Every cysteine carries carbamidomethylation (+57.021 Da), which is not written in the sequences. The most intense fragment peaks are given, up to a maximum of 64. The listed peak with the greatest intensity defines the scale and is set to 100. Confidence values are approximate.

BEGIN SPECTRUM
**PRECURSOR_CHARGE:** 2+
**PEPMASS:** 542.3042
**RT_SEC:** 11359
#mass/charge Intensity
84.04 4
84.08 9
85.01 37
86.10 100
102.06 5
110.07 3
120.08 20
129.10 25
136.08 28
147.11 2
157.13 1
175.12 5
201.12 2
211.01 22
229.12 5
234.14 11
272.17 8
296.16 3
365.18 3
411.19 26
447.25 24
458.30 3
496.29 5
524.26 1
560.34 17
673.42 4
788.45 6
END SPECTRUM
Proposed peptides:
#1 (-17.03)-QALDLLGGVSK, 50%
#2 (-17.03)-QAIDLLGGVSK, 50%
Marked peaks under the best match: a1 at 84.04, imm. K-NH3 at 84.08, imm. L/I at 86.10, y1-H2O at 129.10, y1 at 147.11, int(LD-CO) at 201.12, int(LD) at 229.12, y2 at 234.14, b3 at 296.16, b4 at 411.19, y5 at 447.25, b5 at 524.26, y6 at 560.34, y7 at 673.42, y8 at 788.45

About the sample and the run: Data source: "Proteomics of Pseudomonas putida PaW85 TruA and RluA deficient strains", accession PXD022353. The sample was sourced from Pseudomonas putida KT2440. Conditions of this sample: strain: PaW85 (KT2440 isogenic); material: whole cells; genotype: truA deletion; medium: M9 glucose + casamino acids; time: mid-log phase. Protease used: trypsin. Measured on LTQ Orbitrap XL.